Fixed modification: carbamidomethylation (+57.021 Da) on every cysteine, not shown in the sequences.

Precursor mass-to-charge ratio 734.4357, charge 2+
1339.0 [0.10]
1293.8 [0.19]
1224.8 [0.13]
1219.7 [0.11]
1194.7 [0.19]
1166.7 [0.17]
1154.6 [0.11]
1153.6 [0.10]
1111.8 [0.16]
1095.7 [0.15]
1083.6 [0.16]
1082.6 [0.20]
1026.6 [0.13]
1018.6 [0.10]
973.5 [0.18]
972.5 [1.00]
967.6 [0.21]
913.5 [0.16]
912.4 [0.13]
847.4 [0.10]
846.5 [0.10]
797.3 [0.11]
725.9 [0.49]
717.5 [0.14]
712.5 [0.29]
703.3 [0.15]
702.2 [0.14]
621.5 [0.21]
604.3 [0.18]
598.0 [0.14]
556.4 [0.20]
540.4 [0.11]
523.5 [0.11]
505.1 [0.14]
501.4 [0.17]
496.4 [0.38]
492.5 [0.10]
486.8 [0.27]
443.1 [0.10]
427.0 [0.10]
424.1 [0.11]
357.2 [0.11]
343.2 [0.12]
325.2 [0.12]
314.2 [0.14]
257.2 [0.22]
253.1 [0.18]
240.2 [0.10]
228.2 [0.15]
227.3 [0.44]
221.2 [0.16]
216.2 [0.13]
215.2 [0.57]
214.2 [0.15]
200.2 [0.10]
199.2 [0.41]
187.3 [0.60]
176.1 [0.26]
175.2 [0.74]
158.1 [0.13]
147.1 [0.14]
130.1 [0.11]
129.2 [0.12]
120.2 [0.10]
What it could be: {"ILLRPSGTEQVVR": 0.99}
PTMs: none
Chemical formula: C64H114N20O19
Mass error: -0.0 ppm
Share of listed intensity explained: 44%
Source protein: Phosphoglucosamine mutase (glmM, A0QSQ1)
Organism: Mycolicibacterium smegmatis
Precursor neutral mass: 1466.857 Da
Matched peaks: 972.5 y9, 175.2 y1, 725.9 precursor-18^2+, 227.3 b2, 199.2 a2, 496.4 b4, 486.8 y9^2+, 257.2 y2-17, 621.5 y11^2+, 967.6 b9, 1194.7 b11, 1293.8 b12, 973.5 y9 isotope, 501.4 y4, 1095.7 b10, 598.0 b11^2+, 158.1 y1-17, 1224.8 y11-17

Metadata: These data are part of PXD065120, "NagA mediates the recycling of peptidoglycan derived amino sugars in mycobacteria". The sample originates from Mycolicibacterium smegmatis. Sample details: material: whole cells; medium: Middlebrook 7H9; time: mid-exponential phase (OD600 0.8); genotype: wild type. Digestion of the proteins employed trypsin. Mass spectrometer: Orbitrap Fusion. Fragment m/z values are accurate only to about 0.5.